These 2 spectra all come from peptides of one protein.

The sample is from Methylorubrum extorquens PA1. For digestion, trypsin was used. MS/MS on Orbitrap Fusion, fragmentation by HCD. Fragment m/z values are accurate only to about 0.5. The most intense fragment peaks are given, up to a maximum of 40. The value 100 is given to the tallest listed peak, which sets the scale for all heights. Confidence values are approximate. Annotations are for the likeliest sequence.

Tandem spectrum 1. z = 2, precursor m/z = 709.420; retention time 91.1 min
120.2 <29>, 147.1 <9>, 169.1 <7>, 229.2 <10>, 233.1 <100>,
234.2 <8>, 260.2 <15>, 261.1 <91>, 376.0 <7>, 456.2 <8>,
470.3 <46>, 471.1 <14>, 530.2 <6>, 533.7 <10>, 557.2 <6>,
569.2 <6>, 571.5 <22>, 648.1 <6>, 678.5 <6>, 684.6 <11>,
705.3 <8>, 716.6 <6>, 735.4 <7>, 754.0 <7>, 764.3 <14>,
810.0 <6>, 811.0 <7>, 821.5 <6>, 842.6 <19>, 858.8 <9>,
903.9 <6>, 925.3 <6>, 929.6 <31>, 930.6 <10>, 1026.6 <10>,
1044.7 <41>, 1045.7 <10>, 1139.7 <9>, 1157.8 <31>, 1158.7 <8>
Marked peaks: {"147.1": "y1", "260.2": "y2", "470.3": "y4", "571.5": "y5", "684.6": "y6", "842.6": "y8", "929.6": "y9", "1044.7": "y10", "1157.8": "y11", "261.1": "b2", "1158.7": "b11", "456.2": "y9-H2O++", "1026.6": "y10-H2O", "1139.7": "y11-H2O", "233.1": "a2", "120.2": "Imm-F", "471.1": "y4 isotope", "930.6": "y9 isotope"}
Peptide matches: {"LFLDSGTLTPLLK": "almost certain, 99%"}

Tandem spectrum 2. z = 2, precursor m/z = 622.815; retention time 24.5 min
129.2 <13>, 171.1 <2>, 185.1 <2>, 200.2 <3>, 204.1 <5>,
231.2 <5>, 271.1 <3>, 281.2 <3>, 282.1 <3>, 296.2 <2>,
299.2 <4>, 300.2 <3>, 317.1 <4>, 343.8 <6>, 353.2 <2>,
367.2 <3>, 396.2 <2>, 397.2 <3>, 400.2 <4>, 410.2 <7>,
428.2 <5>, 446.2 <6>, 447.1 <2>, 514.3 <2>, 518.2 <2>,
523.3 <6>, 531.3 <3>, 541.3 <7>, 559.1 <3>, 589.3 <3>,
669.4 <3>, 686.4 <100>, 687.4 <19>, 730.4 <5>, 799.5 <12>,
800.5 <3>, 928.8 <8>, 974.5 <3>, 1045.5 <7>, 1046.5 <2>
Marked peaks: {"518.2": "y5", "589.3": "y6", "686.4": "y7", "343.8": "y7++", "799.5": "y8", "400.2": "y8++", "129.2": "b2", "317.1": "b4", "446.2": "b5", "669.4": "y7-NH3", "299.2": "b4-H2O", "428.2": "b5-H2O", "541.3": "b6-H2O", "687.4": "y7 isotope", "800.5": "y8 isotope"}
Peptide matches: {"AGSTELPAANASR": "almost certain, 99%"}

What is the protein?
HTH-type transcriptional regulator TtmR (ttmR, P0DX95).

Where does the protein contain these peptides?
LFLDSGTLTPLLK (100-112), AGSTELPAANASR (183-195).

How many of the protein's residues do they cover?
Residue count: 26 covered of 195 total (13%).